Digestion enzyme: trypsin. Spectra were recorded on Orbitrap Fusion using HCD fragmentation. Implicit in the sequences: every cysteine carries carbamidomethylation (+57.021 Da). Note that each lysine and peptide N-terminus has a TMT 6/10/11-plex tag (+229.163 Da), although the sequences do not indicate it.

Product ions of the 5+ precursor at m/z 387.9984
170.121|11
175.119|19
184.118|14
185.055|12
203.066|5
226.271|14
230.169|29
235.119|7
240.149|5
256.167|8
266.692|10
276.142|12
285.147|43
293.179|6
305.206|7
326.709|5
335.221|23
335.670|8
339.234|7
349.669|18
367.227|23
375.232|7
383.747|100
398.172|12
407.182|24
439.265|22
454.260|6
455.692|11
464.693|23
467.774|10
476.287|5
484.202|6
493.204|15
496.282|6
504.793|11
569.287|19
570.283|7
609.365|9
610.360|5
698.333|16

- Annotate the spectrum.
  175.119: y1
266.692: y2 2+
335.221: y3 2+
383.747: y4 2+
256.167: y4 3+
476.287: y6 2+
504.793: y7 2+
367.227: b1
184.118: b1 2+
454.260: b2
569.287: b3
285.147: b3 2+
698.333: b4
349.669: b4 2+
407.182: b5 2+
464.693: b6 2+
493.204: b7 2+
326.709: y3-NH3 2+
375.232: y4-NH3 2+
439.265: y5-NH3 2+
467.774: y6-NH3 2+
496.282: y7-NH3 2+
276.142: b3-H2O 2+
398.172: b5-H2O 2+
455.692: b6-H2O 2+
484.202: b7-H2O 2+
339.234: a1
185.055: internal-SD-H2O
203.066: internal-SD
235.119: internal-PH
230.169: whole tag

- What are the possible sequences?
  HSDEN[+0.9840]DGGQPHKR (confidence 98%)